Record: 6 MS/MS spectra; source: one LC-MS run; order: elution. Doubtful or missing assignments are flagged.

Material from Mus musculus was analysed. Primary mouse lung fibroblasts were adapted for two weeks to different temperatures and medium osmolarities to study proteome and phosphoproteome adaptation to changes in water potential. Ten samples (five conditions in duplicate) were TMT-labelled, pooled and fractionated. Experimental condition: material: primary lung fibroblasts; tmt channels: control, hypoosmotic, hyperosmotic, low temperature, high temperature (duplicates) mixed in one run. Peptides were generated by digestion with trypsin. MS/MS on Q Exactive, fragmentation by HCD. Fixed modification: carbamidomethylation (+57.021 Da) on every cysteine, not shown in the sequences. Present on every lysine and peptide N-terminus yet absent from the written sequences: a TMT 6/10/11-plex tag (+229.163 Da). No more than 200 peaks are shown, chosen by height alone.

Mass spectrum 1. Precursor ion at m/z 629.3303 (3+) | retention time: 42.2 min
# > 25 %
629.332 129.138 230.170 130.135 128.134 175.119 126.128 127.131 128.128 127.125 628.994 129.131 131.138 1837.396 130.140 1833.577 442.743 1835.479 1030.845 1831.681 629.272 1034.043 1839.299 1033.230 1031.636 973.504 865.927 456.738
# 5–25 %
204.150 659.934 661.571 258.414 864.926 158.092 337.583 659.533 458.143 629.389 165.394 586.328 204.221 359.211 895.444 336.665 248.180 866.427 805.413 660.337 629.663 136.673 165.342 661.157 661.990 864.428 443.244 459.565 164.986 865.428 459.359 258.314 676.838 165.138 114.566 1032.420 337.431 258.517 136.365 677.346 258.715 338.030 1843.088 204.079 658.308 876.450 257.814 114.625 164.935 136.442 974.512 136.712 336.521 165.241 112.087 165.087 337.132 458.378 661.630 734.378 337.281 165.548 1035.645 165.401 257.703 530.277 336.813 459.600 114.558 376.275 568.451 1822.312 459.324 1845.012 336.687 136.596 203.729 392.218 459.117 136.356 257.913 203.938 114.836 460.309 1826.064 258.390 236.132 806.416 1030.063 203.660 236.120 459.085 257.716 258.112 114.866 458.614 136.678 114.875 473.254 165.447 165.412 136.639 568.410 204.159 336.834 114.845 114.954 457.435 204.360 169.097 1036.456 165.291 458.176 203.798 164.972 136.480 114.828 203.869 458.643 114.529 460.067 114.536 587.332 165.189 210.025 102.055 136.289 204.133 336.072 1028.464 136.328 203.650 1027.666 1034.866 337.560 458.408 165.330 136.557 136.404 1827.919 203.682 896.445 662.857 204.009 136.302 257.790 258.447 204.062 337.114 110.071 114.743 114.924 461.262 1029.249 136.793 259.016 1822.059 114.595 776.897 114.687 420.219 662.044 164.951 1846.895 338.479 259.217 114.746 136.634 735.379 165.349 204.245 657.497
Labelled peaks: 175.119 [y1], 420.219 [y4], 734.378 [y8], 805.413 [y9], 876.450 [y10], 973.504 [y11], 359.211 [b1], 473.254 [b2], 530.277 [b3], 392.218 [b5++], 456.738 [b6++], 676.838 [b12++], 776.897 [b14++], 158.092 [y1-NH3], 895.444 [b6-NH3], 628.994 [p+++], 102.055 [Imm-E], 112.087 [Imm-R-NH3], 230.170 [intact tag], 126.128 [reporter ion], 127.125 [reporter ion], 127.131 [reporter ion], 128.128 [reporter ion], 128.134 [reporter ion], 129.131 [reporter ion], 129.138 [reporter ion], 130.135 [reporter ion], 130.140 [reporter ion], 131.138 [reporter ion], 629.332 [p+++ isotope], 629.663 [p+++ 2nd isotope], 677.346 [b12++ isotope], 735.379 [y8 isotope], 806.416 [y9 isotope], 896.445 [b6-NH3 isotope], 974.512 [y11 isotope]
Peptide call: ENGPREPAAGGSLSGTR via the M+1 peak
Confidence: 99%

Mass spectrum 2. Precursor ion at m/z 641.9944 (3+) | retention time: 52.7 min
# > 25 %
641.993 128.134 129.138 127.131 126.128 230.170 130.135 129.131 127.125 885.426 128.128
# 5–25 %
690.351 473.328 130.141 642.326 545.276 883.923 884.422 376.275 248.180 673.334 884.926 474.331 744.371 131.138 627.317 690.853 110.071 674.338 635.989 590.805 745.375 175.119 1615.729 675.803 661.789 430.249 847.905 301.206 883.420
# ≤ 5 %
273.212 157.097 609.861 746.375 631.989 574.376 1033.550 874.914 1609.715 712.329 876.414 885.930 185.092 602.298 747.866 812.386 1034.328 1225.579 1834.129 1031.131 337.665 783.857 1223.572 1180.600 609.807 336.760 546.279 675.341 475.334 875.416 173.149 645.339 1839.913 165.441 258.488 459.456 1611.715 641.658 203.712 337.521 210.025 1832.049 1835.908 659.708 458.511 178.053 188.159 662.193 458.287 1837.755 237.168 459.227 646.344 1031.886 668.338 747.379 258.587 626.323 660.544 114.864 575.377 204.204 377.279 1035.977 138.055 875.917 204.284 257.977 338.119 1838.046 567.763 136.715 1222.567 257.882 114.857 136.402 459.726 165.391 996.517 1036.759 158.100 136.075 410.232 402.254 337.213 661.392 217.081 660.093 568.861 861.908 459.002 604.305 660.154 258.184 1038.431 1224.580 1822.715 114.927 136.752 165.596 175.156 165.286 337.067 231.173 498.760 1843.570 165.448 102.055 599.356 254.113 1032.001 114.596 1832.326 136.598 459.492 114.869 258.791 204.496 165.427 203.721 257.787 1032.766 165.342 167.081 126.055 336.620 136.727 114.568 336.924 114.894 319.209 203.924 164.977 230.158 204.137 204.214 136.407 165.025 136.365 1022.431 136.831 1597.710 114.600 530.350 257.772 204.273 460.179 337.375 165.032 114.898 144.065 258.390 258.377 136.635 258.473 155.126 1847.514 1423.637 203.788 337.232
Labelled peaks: 376.275 [y1], 473.328 [y2], 237.168 [y2++], 574.376 [y3], 996.517 [y7], 498.760 [y7++], 1180.600 [y9], 590.805 [y9++], 626.323 [y10++], 690.351 [y12++], 747.866 [y13++], 812.386 [y14++], 301.206 [b1], 430.249 [b2], 545.276 [b3], 602.298 [b4], 673.334 [b5], 744.371 [b6], 273.212 [a1], 402.254 [a2], 645.339 [a5], 635.989 [p-H2O+++], 641.993 [p+++], 102.055 [Imm-E], 230.170 [intact tag], 126.128 [reporter ion], 127.125 [reporter ion], 127.131 [reporter ion], 128.128 [reporter ion], 128.134 [reporter ion], 129.131 [reporter ion], 129.138 [reporter ion], 130.135 [reporter ion], 130.141 [reporter ion], 131.138 [reporter ion], 231.173 [intact tag isotope], 377.279 [y1 isotope], 474.331 [y2 isotope], 475.334 [y2 2nd isotope], 546.279 [b3 isotope], 575.377 [y3 isotope], 642.326 [p+++ isotope], 646.344 [a5 isotope], 674.338 [b5 isotope], 675.341 [b5 2nd isotope], 690.853 [y12++ isotope], 745.375 [b6 isotope], 746.375 [b6 2nd isotope], 747.379 [b6 3rd isotope]
Peptide call: AEDGAAPSPSSETPK with a sodium ion in place of a proton (+21.982 Da); the site is not settled
Confidence: 90%

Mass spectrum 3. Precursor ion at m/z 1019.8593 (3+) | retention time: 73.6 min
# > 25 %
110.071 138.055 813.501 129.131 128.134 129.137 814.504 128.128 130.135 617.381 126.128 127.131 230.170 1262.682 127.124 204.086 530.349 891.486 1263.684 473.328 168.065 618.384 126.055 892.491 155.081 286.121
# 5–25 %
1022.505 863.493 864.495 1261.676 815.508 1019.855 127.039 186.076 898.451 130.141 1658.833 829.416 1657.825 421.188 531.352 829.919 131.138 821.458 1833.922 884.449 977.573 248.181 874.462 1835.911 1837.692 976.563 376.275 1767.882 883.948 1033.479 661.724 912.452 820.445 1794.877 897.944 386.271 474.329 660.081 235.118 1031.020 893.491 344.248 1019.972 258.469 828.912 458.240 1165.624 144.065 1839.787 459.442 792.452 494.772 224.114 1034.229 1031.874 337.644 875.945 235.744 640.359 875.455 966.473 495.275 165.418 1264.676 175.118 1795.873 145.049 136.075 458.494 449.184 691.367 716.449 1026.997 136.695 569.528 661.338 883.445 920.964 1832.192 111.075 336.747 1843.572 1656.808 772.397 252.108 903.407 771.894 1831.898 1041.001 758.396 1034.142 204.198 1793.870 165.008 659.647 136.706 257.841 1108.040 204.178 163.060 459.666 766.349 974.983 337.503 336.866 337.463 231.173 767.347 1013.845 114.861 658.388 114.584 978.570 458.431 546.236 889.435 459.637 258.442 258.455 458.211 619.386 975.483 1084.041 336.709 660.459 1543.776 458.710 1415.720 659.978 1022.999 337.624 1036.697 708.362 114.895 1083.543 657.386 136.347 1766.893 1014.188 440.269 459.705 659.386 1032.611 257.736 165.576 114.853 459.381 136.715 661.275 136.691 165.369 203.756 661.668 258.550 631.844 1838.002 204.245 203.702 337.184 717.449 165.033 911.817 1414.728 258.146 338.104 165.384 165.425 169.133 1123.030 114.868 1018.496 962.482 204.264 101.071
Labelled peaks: 376.275 [y1], 473.328 [y2], 530.349 [y3], 617.381 [y4], 716.449 [y5], 813.501 [y6], 976.563 [y7], 1261.676 [y10], 386.271 [b1], 657.386 [b4], 820.445 [b5], 891.486 [b6], 494.772 [b7++], 1414.728 [b12], 771.894 [b13++], 1657.825 [b14], 829.416 [b14++], 1794.877 [b15], 897.944 [b15++], 974.983 [b17++], 640.359 [b4-NH3], 874.462 [b6-NH3], 792.452 [a5], 863.493 [a6], 286.121 [internal PGM], 337.184 [internal APPA], 449.184 [internal PGMY], 546.236 [internal PGMYP], 101.071 [Imm-Q], 110.071 [Imm-H], 136.075 [Imm-Y], 230.170 [intact tag], 126.128 [reporter ion], 127.124 [reporter ion], 127.131 [reporter ion], 128.128 [reporter ion], 128.134 [reporter ion], 129.131 [reporter ion], 129.137 [reporter ion], 130.135 [reporter ion], 130.141 [reporter ion], 131.138 [reporter ion], 111.075 [Imm-H isotope], 231.173 [intact tag isotope], 474.329 [y2 isotope], 495.275 [b7++ isotope], 531.352 [y3 isotope], 618.384 [y4 isotope], 619.386 [y4 2nd isotope], 658.388 [b4 isotope], 659.386 [b4 2nd isotope], 717.449 [y5 isotope], 772.397 [b13++ isotope], 814.504 [y6 isotope], 815.508 [y6 2nd isotope], 829.919 [b14++ isotope], 864.495 [a6 isotope], 892.491 [b6 isotope], 893.491 [b6 2nd isotope], 898.451 [b15++ isotope], 975.483 [b17++ isotope], 977.573 [y7 isotope], 978.570 [y7 2nd isotope], 1262.682 [y10 isotope], 1263.684 [y10 2nd isotope], 1415.720 [b12 isotope], 1658.833 [b14 isotope], 1795.873 [b15 isotope]
Peptide call: REAAYAPPASGNQN(deam)HPGMYPVSGPK via the M+2 peak
Confidence: 65%
Close rivals: REAAYAPPASGNQNHPGMYPVSGPK via the M+3 peak (20%)

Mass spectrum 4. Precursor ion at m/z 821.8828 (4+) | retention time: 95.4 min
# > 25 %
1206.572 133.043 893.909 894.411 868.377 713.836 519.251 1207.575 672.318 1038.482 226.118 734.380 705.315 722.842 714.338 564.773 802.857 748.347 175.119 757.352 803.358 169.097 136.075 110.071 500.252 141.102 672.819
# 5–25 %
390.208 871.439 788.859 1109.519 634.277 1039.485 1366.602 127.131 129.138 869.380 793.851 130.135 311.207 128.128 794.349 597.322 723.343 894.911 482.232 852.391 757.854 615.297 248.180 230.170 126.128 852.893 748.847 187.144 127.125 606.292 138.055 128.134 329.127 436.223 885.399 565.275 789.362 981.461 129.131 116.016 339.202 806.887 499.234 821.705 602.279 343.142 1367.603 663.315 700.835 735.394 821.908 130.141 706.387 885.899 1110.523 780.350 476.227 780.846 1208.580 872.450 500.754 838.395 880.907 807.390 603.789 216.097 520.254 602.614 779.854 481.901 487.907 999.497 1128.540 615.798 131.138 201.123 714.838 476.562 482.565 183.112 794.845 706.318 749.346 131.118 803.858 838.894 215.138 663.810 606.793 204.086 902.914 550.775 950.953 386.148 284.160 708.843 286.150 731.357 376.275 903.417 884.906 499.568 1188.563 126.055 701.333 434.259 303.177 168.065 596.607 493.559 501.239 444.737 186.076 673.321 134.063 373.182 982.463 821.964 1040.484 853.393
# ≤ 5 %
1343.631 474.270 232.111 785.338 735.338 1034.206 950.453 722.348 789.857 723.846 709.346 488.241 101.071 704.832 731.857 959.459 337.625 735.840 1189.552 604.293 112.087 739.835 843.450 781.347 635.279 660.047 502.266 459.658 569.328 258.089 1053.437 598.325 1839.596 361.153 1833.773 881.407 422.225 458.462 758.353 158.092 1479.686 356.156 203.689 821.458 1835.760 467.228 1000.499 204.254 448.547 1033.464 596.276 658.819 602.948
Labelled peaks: 175.119 [y1], 303.177 [y2], 390.208 [y3], 519.251 [y4], 634.277 [y5], 705.315 [y6], 868.377 [y7], 981.461 [y8], 1038.482 [y9], 1109.519 [y10], 1206.572 [y11], 603.789 [y11++], 1366.602 [y12], 1479.686 [y13], 434.259 [b2], 597.322 [b3], 734.380 [b4], 871.439 [b5], 436.223 [b5++], 999.497 [b6], 500.252 [b6++], 1128.540 [b7], 564.773 [b7++], 615.297 [b8++], 1343.631 [b9], 672.318 [b9++], 448.547 [b9+++], 722.842 [b10++], 482.232 [b10+++], 802.857 [b11++], 852.391 [b12++], 902.914 [b13++], 602.279 [b13+++], 959.459 [b14++], 158.092 [y1-NH3], 286.150 [y2-NH3], 373.182 [y3-NH3], 501.239 [y4-H2O], 1188.563 [y11-H2O], 1189.552 [y11-NH3], 606.292 [b8-H2O++], 663.315 [b9-H2O++], 713.836 [b10-H2O++], 793.851 [b11-H2O++], 893.909 [b13-H2O++], 950.453 [b14-H2O++], 569.328 [a3], 706.387 [a4], 843.450 [a5], 141.102 [internal PA-CO], 169.097 [internal PA], 183.112 [internal VT-H2O], 187.144 [internal TL-CO], 201.123 [internal VT], 215.138 [internal TL], 216.097 [internal TN], 226.118 [internal PAG], 258.089 [internal CP], 329.127 [internal CPA], 339.202 [internal PAGL], 343.142 [internal TCV-H2O], 361.153 [internal TCV], 386.148 [internal CPAG], 502.266 [internal PAGLY], 101.071 [Imm-Q], 110.071 [Imm-H], 112.087 [Imm-R-NH3], 133.043 [Imm-C(cam)], 136.075 [Imm-Y], 230.170 [intact tag], 126.128 [reporter ion], 127.125 [reporter ion], 127.131 [reporter ion], 128.128 [reporter ion], 128.134 [reporter ion], 129.131 [reporter ion], 129.138 [reporter ion], 130.135 [reporter ion], 130.141 [reporter ion], 131.138 [reporter ion], 482.565 [b10+++ isotope], 500.754 [b6++ isotope], 520.254 [y4 isotope], 565.275 [b7++ isotope], 598.325 [b3 isotope], 602.614 [b13+++ isotope], 602.948 [b13+++ 2nd isotope], 604.293 [y11++ isotope], 606.793 [b8-H2O++ isotope], 615.798 [b8++ isotope], 635.279 [y5 isotope], 663.810 [b9-H2O++ isotope], 672.819 [b9++ isotope], 673.321 [b9++ 2nd isotope], 706.318 [y6 isotope], 714.338 [b10-H2O++ isotope], 714.838 [b10-H2O++ 2nd isotope], 723.343 [b10++ isotope], 723.846 [b10++ 2nd isotope], 794.349 [b11-H2O++ isotope], 794.845 [b11-H2O++ 2nd isotope], 803.358 [b11++ isotope], 803.858 [b11++ 2nd isotope], 852.893 [b12++ isotope], 853.393 [b12++ 2nd isotope], 869.380 [y7 isotope], 894.411 [b13-H2O++ isotope], 894.911 [b13-H2O++ 2nd isotope], 903.417 [b13++ isotope], 950.953 [b14-H2O++ isotope], 982.463 [y8 isotope], 1000.499 [b6 isotope], 1039.485 [y9 isotope], 1040.484 [y9 2nd isotope], 1110.523 [y10 isotope], 1207.575 [y11 isotope], 1208.580 [y11 2nd isotope], 1367.603 [y12 isotope]
Peptide call: GFYHHQETNTCVTLCPAGLYADESQR via the M+1 peak
Confidence: 99%

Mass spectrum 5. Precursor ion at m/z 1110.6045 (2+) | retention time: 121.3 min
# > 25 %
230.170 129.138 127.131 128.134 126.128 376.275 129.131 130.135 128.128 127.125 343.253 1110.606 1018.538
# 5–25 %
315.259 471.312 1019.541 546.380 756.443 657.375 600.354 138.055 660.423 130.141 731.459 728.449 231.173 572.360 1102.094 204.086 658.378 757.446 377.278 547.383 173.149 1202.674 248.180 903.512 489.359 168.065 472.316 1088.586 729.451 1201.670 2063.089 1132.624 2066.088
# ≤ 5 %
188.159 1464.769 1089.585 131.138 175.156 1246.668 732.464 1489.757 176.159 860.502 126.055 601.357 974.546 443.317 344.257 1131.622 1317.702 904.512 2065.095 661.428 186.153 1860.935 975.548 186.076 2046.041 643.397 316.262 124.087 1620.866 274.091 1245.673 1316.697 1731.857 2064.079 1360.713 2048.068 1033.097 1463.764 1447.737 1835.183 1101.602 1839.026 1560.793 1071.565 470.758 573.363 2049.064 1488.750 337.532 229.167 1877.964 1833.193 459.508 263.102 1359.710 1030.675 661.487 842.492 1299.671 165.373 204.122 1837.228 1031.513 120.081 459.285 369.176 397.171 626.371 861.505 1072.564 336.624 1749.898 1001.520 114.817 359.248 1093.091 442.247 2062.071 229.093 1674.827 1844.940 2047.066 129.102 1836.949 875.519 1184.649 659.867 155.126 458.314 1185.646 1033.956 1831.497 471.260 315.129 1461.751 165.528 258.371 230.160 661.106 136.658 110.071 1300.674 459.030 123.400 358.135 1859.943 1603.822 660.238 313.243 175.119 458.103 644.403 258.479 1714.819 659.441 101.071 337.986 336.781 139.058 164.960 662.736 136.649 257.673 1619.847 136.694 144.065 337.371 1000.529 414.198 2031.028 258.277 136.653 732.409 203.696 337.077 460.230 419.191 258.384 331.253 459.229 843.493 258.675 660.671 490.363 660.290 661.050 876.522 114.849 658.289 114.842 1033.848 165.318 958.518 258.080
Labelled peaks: 376.275 [y1], 489.359 [y2], 546.380 [y3], 660.423 [y4], 731.459 [y5], 860.502 [y6], 974.546 [y7], 1088.586 [y8], 1201.670 [y9], 1316.697 [y10], 1463.764 [y11], 1619.847 [y13], 343.253 [b1], 471.312 [b2], 600.354 [b3], 657.375 [b4], 756.443 [b5], 903.512 [b6], 1018.538 [b7], 1131.622 [b8], 1245.673 [b9], 1359.710 [b10], 1488.750 [b11], 359.248 [y1-NH3], 643.397 [y4-NH3], 842.492 [y6-H2O], 1071.565 [y8-NH3], 1184.649 [y9-NH3], 1299.671 [y10-NH3], 1731.857 [y14-NH3], 1859.943 [y15-NH3], 1000.529 [b7-H2O], 1001.520 [b7-NH3], 315.259 [a1], 443.317 [a2], 572.360 [a3], 728.449 [a5], 875.519 [a6], 229.093 [internal NN], 263.102 [internal FD], 315.129 [internal QEG], 358.135 [internal NNE], 414.198 [internal QEGV], 419.191 [internal GVFD], 101.071 [Imm-Q], 120.081 [Imm-F], 230.170 [intact tag], 126.128 [reporter ion], 127.125 [reporter ion], 127.131 [reporter ion], 128.128 [reporter ion], 128.134 [reporter ion], 129.131 [reporter ion], 129.138 [reporter ion], 130.135 [reporter ion], 130.141 [reporter ion], 131.138 [reporter ion], 231.173 [intact tag isotope], 316.262 [a1 isotope], 344.257 [b1 isotope], 377.278 [y1 isotope], 472.316 [b2 isotope], 490.363 [y2 isotope], 547.383 [y3 isotope], 573.363 [a3 isotope], 601.357 [b3 isotope], 644.403 [y4-NH3 isotope], 658.378 [b4 isotope], 729.451 [a5 isotope], 732.464 [y5 isotope], 757.446 [b5 isotope], 843.493 [y6-H2O isotope], 861.505 [y6 isotope], 876.522 [a6 isotope], 904.512 [b6 isotope], 975.548 [y7 isotope], 1019.541 [b7 isotope], 1072.564 [y8-NH3 isotope], 1089.585 [y8 isotope], 1132.624 [b8 isotope], 1185.646 [y9-NH3 isotope], 1202.674 [y9 isotope], 1246.668 [b9 isotope], 1300.674 [y10-NH3 isotope], 1317.702 [y10 isotope], 1360.713 [b10 isotope], 1464.769 [y11 isotope], 1489.757 [b11 isotope], 1860.935 [y15-NH3 isotope]
Peptide call: IQEGVFDINNEANGIK via the M+1 peak
Confidence: 90%

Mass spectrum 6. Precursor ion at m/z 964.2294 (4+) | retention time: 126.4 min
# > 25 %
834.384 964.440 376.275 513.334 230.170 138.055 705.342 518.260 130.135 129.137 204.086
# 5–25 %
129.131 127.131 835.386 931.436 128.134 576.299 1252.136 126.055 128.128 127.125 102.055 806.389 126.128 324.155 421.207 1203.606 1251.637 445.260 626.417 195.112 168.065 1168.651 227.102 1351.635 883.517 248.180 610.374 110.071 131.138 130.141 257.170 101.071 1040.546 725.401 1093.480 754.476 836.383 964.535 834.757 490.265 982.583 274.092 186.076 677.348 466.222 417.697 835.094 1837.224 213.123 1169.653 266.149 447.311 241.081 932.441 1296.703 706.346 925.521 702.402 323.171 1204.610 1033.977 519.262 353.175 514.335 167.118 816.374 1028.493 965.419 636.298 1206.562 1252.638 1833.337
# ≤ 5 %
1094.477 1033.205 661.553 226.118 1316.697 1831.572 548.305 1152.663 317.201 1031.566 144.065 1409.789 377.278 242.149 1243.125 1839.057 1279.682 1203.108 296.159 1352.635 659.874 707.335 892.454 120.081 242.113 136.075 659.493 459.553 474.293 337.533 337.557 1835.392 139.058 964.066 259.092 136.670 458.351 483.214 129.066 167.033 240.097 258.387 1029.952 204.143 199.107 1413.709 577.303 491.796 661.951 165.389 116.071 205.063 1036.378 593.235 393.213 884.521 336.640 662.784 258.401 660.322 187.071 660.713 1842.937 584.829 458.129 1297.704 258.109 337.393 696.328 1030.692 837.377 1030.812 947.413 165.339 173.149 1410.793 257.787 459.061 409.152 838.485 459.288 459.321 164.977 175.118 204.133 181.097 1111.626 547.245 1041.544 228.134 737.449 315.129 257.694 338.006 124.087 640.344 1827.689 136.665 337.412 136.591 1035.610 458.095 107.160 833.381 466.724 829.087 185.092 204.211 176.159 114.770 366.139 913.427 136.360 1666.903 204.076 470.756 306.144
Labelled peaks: 376.275 [y1], 513.334 [y2], 257.170 [y2++], 626.417 [y3], 754.476 [y4], 883.517 [y5], 982.583 [y6], 491.796 [y6++], 1111.626 [y7], 1168.651 [y8], 584.829 [y8++], 1296.703 [y9], 1409.789 [y10], 1666.903 [y12], 1203.108 [y20++], 1251.637 [y21++], 834.757 [y21+++], 317.201 [b1], 445.260 [b2], 576.299 [b3], 705.342 [b4], 834.384 [b5], 931.436 [b6], 1028.493 [b7], 1351.635 [b10], 737.449 [y4-NH3], 1279.682 [y9-NH3], 640.344 [y9-NH3++], 1243.125 [y21-NH3++], 816.374 [b5-H2O], 913.427 [b6-H2O], 548.305 [a3], 677.348 [a4], 806.389 [a5], 129.066 [internal AG], 167.118 [internal PP-CO], 185.092 [internal PS], 187.071 [internal GE], 195.112 [internal PP], 199.107 [internal EP-CO], 226.118 [internal PAG], 227.102 [internal EP], 240.097 [internal EQ-H2O], 241.081 [internal EE-H2O], 242.113 [internal GPS], 242.149 [internal QL], 258.109 [internal EQ], 259.092 [internal EE], 266.149 [internal PPA], 306.144 [internal EPP-H2O], 315.129 [internal QGE], 323.171 [internal PPAG], 324.155 [internal EPP], 421.207 [internal EPPP], 518.260 [internal PPPPE], 101.071 [Imm-Q], 102.055 [Imm-E], 110.071 [Imm-H], 230.170 [intact tag], 126.128 [reporter ion], 127.125 [reporter ion], 127.131 [reporter ion], 128.128 [reporter ion], 128.134 [reporter ion], 129.131 [reporter ion], 129.137 [reporter ion], 130.135 [reporter ion], 130.141 [reporter ion], 131.138 [reporter ion], 377.278 [y1 isotope], 514.335 [y2 isotope], 519.262 [internal PPPPE isotope], 577.303 [b3 isotope], 706.346 [b4 isotope], 835.094 [y21+++ isotope], 835.386 [b5 isotope], 836.383 [b5 2nd isotope], 884.521 [y5 isotope], 932.441 [b6 isotope], 1169.653 [y8 isotope], 1203.606 [y20++ isotope], 1252.136 [y21++ isotope], 1252.638 [y21++ 2nd isotope], 1297.704 [y9 isotope], 1352.635 [b10 isotope], 1410.793 [y10 isotope]
Peptide call: SQMEEPPPPEPPAGPSEAEEQLQGEVEQLHK via the M+1 peak
Confidence: 99%